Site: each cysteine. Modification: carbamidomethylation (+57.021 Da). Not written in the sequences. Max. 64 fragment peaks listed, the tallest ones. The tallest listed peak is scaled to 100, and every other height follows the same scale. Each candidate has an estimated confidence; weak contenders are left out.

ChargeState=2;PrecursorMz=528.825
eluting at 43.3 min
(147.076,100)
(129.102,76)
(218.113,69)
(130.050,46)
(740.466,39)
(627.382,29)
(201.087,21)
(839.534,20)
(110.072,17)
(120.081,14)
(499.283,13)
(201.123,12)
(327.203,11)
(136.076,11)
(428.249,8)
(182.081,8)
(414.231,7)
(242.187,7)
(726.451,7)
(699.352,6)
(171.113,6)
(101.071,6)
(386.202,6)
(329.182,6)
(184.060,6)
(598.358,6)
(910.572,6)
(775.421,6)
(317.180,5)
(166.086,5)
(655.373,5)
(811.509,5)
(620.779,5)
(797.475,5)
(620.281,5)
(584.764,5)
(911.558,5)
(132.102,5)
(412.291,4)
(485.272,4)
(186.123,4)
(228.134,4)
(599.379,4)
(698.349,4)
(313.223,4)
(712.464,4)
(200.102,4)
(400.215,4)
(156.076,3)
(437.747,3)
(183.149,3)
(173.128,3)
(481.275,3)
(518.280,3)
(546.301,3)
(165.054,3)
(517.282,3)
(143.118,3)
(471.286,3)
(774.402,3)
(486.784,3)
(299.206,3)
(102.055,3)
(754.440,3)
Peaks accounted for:
101.07 → immonium Q
130.05 → y1-NH3
143.12 → AV-CO internal
147.08 → y1
171.11 → AV internal
200.10 → y2-H2O
201.09 → y2-NH3
218.11 → y2
242.19 → b2
299.21 → KAV internal
313.22 → b3
317.18 → y3
329.18 → SGAI internal
412.29 → b4
627.38 → b7
740.47 → b8
839.53 → b9
910.57 → b10
Candidate: IKAVSGAIVAQ
Est. probability: 99%
Not ruled out: n/a
Matched intensity: 54%; Backbone bonds with an ion: 7 of 10; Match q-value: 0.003; Source protein: Pleckstrin homology domain-containing family A member 1 (PLEKHA1, Q9HB21); Residues: 281-291; Taxon: Homo sapiens; Measured neutral mass: 1055.635 Da

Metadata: The origin of the sample is Homo sapiens. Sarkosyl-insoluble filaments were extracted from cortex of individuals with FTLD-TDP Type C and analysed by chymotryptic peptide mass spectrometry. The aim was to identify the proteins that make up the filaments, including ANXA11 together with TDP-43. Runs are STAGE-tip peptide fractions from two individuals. Recorded for this sample: material: prefrontal cortex, sarkosyl-insoluble filament extract; clinical group: FTLD-TDP type C; extract: sarkosyl-insoluble, chymotrypsin digest; fraction: 4. Enzyme used for proteolysis: chymotrypsin. Tandem mass spectra were obtained on Q Exactive Plus by means of HCD fragmentation.